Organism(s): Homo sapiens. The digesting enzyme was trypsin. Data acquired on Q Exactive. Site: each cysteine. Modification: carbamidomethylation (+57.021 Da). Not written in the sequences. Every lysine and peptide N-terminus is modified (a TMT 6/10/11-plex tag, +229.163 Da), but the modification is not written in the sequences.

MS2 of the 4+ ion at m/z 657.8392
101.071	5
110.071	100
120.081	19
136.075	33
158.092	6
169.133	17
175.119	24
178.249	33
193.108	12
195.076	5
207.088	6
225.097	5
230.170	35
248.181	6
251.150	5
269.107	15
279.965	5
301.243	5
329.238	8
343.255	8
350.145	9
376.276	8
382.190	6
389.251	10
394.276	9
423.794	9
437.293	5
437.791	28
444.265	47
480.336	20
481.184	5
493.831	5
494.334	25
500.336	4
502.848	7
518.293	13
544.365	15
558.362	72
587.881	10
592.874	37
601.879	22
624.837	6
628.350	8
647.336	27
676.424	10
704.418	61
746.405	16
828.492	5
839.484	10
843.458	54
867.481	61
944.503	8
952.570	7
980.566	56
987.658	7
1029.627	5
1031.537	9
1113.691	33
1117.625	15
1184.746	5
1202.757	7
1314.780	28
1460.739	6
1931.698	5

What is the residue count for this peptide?
Number of residues: 20.

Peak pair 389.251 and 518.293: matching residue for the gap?
Taking the difference yields 129.042, in agreement with glutamate (E), residue mass 129.043.

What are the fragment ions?
175.119,y1
389.251,y3
518.293,y4
647.336,y5
746.405,y6
843.458,y7
944.503,y8
1031.537,y9
329.238,b1
444.265,b2
704.418,b4
867.481,b5
980.566,b6
1117.625,b7
624.837,b8^2+
1460.739,b10
158.092,y1-NH3
301.243,a1
676.424,a4
839.484,a5
952.570,a6
207.088,internal HS-H2O
225.097,internal HS
251.150,internal LH
269.107,internal HM
350.145,internal PDH
382.190,internal LHM
481.184,internal HMPD
110.071,imm(H)
120.081,imm(F)
136.075,imm(Y)
230.170,tag ion

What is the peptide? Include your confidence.
VDLFYLHMPDHSTPVEETLR
Est. probability: 0.99

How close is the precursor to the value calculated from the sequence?
+0.8 ppm, based on a calculated m/z of 657.8387.

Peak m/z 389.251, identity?
The peak at m/z 389.251 is assigned to y3, which represents the last 3 residues (TLR), charge 1+.

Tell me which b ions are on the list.
b1, b2, b4, b5, b6, b7, b8 and b10.

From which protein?
Aldo-keto reductase family 7 member A3 (AKR7A3, O95154), residues 107 to 126.